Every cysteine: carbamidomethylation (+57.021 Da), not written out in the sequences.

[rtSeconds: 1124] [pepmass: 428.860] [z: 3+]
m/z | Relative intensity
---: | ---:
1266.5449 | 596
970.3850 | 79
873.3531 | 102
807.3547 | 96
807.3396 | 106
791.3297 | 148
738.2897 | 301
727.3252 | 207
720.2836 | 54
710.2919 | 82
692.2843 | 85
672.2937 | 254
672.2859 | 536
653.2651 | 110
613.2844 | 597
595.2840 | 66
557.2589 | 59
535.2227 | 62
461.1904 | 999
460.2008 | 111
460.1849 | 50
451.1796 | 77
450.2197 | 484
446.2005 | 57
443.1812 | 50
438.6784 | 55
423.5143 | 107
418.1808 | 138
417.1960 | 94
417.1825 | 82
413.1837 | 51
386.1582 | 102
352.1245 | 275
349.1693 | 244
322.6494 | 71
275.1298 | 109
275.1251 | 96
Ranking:
1) HHEGPNYTSDK	0.99
Modified residues: none | Chemical formula: C54H77N17O20 | Share of listed intensity explained: 54% | Bonds covered: 6 of 10 | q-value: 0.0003 | Neutral mass: 1283.558 Da
Matched peaks: y3 at 349.17, y4 at 450.22, y5 at 613.28, y6 at 727.33, b2 at 275.13, b4 at 461.19, b6 at 672.29, b7++ at 418.18, y6-NH3 at 710.29, y7-NH3 at 807.35, b3-H2O at 386.16, b4-H2O at 443.18, b8-NH3++ at 460.18

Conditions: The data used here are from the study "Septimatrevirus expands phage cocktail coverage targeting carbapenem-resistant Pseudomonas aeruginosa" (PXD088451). Septimatrevirus and Pbunavirus phages were isolated and characterized for host range against carbapenem-resistant Pseudomonas aeruginosa, cytotoxicity and cocktail stability. Proteomics was used to characterize a purified phage preparation (virion proteins); a single run is deposited. Proteolysis was carried out with trypsin. Source instrument: timsTOF HT.